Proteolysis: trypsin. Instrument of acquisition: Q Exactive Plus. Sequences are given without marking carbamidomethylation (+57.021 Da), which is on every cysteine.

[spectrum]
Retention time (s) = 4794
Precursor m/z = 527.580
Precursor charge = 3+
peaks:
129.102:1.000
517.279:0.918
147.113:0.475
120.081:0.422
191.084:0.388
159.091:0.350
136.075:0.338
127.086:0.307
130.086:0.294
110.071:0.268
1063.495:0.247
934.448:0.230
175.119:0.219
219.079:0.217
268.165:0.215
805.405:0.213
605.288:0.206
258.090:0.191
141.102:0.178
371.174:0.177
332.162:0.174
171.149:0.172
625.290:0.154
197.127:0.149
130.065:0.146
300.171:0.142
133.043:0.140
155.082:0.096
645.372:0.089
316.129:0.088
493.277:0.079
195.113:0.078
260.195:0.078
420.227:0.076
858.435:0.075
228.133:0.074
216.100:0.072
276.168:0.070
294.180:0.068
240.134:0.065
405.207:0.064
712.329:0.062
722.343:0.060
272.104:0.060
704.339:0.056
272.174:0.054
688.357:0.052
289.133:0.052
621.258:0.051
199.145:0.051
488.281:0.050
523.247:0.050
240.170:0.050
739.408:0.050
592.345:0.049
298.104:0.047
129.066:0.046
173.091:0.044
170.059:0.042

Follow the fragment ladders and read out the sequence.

A precursor at m/z 527.580 with charge 3+ means a neutral mass of 1579.718 Da.

Starting from water plus a proton (19.018), the y series reads from the C-terminus:
y1 147.113: +128.095 = K
y2 260.195: +113.082 = L/I
y3 420.227: +160.032 = C(+57.02)
y4 517.279: +97.052 = P
y5 645.372: +128.093 = K
y6 805.405: +160.033 = C(+57.02)
y7 934.448: +129.043 = E
y8 1063.495: +129.047 = E
Last y ion to whole peptide (MH+): 517.23 = an unassigned stretch

b series | from N-terminus | start H+ (1.007):
b2 219.079: +218.072 = maybe A + M(+15.99), or M + S; order not shown
b3 332.162: +113.083 = L/I

Between the cleavages of b 332.162 and y 1063.495, by the precursor mass: 186.08 = W

Combined: [gap 218.072]LWEECKPCLK. These steps give only the mass of each gap. I and L are not distinguished.

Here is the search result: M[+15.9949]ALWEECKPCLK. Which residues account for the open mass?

218.072: M[+15.9949]A, 218.073 by calculation
Total: 1579.720 Da calculated, 1579.718 Da from the precursor.

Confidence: 99%
Assignments: 147.113 is y(1) | 260.195 is y(2) | 420.227 is y(3) | 517.279 is y(4) | 645.372 is y(5) | 805.405 is y(6) | 934.448 is y(7) | 1063.495 is y(8) | 625.290 is y(9)^2 | 219.079 is b(2) | 332.162 is b(3) | 129.102 is y(1)-H2O | 130.086 is y(1)-NH3 | 523.247 is y(8)-H2O^2 | 155.082 is b(2)-CH4SO | 268.165 is b(3)-CH4SO | 712.329 is b(6)-CH4SO | 191.084 is a(2) | 371.174 is int(PCL) | 133.043 is immonium C(cam) | 159.091 is immonium W